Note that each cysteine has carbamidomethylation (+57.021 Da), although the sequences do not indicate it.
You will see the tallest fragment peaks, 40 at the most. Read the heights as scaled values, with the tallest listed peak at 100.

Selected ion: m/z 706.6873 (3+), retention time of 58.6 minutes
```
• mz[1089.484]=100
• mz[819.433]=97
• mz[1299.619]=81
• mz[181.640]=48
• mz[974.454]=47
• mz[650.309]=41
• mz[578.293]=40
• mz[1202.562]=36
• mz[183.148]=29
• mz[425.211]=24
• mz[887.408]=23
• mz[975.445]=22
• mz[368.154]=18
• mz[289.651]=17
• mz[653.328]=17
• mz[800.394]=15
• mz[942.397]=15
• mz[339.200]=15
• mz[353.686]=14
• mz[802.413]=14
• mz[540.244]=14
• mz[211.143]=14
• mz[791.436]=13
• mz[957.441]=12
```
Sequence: HTEPLQLPLN(deam)SSFLDYSR, 0.99
Modifications: deamidation on N10
Mass error: -1.4 ppm
Backbone bonds with an ion: 12 of 17
Protein's organism: Saccharomyces cerevisiae
Observed mass: 2117.040 Da
Order not fixed by the main ion series: H1-E3, P4-L5, Y16-R18
Ions assigned: {"int. PL-CO": 183.148, "int. PL": 211.143, "b(5)²⁺": 289.651, "int. PLQ": 339.200, "b(6)²⁺": 353.686, "b(3)": 368.154, "y(3)": 425.211, "y(4)": 540.244, "b(5)": 578.293, "y(11)²⁺": 650.309, "y(5)": 653.328, "a(7)": 791.436, "y(6)": 800.394, "b(7)-NH3": 802.413, "b(7)": 819.433, "y(7)": 887.408, "y(8)-NH3": 957.441, "y(8)": 974.454, "y(9)": 1089.484, "y(10)": 1202.562, "y(11)": 1299.619}

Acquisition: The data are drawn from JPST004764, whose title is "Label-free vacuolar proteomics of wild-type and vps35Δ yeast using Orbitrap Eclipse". The sample material stems from Saccharomyces cerevisiae. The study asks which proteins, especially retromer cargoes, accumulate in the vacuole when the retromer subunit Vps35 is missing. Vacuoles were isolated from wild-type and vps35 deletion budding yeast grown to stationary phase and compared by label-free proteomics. Vacuole isolation from stationary-phase cells; digestion with the Preomics iST kit; label-free DDA on an Orbitrap Eclipse with FAIMS (-45/-65 V); Proteome Discoverer search against UniProt yeast, 1% FDR. Sample conditions: strain: BY4741; material: isolated vacuoles; genotype: vps35 deletion; time: stationary phase. For digestion, trypsin was used. Fragment spectra were generated by HCD and measured on Orbitrap Eclipse.